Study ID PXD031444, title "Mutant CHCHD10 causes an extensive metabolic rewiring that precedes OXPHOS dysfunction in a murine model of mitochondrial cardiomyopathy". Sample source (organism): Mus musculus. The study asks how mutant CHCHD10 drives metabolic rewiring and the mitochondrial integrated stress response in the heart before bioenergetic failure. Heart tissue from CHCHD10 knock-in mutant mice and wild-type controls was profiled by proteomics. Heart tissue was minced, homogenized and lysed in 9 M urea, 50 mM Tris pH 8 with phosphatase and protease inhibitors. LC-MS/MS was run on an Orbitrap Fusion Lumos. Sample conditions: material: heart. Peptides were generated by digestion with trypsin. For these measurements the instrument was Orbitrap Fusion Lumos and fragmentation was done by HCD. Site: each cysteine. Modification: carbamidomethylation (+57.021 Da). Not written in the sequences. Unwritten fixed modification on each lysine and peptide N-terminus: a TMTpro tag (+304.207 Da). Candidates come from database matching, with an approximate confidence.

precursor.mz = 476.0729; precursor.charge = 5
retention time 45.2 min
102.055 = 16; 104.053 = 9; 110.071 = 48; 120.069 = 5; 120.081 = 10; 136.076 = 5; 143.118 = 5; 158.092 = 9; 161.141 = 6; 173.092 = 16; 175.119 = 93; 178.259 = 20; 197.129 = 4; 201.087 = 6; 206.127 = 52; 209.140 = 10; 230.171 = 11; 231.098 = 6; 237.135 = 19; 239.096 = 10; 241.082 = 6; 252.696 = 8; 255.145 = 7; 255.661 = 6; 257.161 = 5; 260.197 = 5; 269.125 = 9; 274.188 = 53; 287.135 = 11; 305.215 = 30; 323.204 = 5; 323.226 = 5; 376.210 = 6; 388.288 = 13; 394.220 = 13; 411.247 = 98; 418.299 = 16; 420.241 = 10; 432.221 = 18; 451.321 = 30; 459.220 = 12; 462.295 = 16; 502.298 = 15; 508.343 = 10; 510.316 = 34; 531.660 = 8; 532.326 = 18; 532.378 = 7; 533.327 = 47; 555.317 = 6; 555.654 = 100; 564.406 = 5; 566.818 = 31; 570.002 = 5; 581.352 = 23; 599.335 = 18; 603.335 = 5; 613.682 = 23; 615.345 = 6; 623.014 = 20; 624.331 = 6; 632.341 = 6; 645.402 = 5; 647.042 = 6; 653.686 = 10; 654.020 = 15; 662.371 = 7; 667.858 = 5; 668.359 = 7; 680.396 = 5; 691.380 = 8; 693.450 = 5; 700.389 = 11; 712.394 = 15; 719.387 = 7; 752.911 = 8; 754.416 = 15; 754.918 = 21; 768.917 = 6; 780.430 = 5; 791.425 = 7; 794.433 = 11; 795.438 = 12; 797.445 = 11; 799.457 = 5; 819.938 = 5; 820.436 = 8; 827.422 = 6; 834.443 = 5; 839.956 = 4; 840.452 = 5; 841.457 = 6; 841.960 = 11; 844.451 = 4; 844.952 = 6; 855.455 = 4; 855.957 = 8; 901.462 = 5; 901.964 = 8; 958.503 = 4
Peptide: LDEGLRKEDMAVHVR - firm
Modifications: only the fixed ones; Formula: C90[13C]14H176N26[15N]4O30S; Error: +1.7 ppm; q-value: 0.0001; Organism: Mus musculus
Fragment annotation: b9^3+ 555.654; y3 411.247; y1 175.119; y2 274.188; y3^2+ 206.127; H immonium 110.071; b2 533.327; y4 510.316; tag ion 305.215; y5 581.352; b11^3+ 623.014; VH internal 237.135; b10^3+ 599.335; E immonium 102.055; b1 418.299; y14^3+ iso1 654.020; y6 712.394; y3-NH3 394.220; VH-CO internal 209.140; y14^3+ 653.686; y1-NH3 158.092; M immonium 104.053; b3 662.371; b4 719.387; y4^2+ 255.661; y13^3+ 615.345; y7 827.422; y2-NH3 257.161